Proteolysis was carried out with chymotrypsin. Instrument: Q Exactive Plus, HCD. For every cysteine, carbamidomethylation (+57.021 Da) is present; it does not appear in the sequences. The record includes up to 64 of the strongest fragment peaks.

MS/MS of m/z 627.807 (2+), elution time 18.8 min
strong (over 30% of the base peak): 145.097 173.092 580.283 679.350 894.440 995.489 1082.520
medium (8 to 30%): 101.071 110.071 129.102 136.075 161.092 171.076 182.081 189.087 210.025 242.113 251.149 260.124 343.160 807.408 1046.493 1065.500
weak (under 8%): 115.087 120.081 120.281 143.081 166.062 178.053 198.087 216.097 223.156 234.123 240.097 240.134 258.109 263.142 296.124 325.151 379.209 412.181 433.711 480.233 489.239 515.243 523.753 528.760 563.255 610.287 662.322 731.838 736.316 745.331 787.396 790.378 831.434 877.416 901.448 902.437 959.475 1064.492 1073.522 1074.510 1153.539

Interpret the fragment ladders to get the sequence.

The precursor ion (m/z 627.807, charge 2+) has a neutral mass of 1253.599 Da.

y ions read from the C-terminal end; the starting point is water plus a proton (19.018):
y1 182.081: +163.063 = Y
y2 296.124: +114.043 = N
y4 580.283: +284.159 = a gap (could be Q + R, in either order)
y5 679.350: +99.067 = V
y6 807.408: +128.058 = Q
y7 894.440: +87.032 = S
y8 995.489: +101.049 = T
y9 1082.520: +87.031 = S
What remains between the final y ion and the whole peptide (MH+)? 172.09 = a gap (could be A + T, in either order)

b fragments, read from the N-terminus, starting with one proton (1.007):
b2 173.092: +172.085 = a gap (could be A + T, in either order)
b3 260.124: +87.032 = S
b 831.434: +571.310 = a gap, left open
b 1073.522: +242.088 = a gap (could be N + Q, in either order)
Gap from the last b ion to MH+ - H2O: 163.07 = Y

b 831.434 plus y 580.283 differs from the neutral mass plus two protons by 156.10 = R
b 831.434 plus y 296.124 differs from the neutral mass plus two protons by 128.06 = Q

The steps fix {172.085}STSQVRQNY, where a mass stands for residues that they leave open.

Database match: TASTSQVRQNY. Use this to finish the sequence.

The gap of 172.085 is TA, calculated 172.085.
Whole peptide: calculated 1253.600 Da, measured 1253.599.

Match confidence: almost certain
Fragment annotation:
101.071  Imm-Q
136.075  Imm-Y
145.097  a2
161.092  int ST-CO
171.076  int ST-H2O
173.092  b2
182.081  y1
189.087  int ST
198.087  int SQ-H2O
216.097  int SQ
242.113  b3-H2O
260.124  b3
296.124  y2
343.160  b4-H2O
489.239  y8-H2O++
528.760  b10-NH3++
563.255  y4-NH3
580.283  y4
662.322  y5-NH3
679.350  y5
790.378  y6-NH3
807.408  y6
831.434  b8
877.416  y7-NH3
894.440  y7
995.489  y8
1065.500  y9-NH3
1073.522  b10
1082.520  y9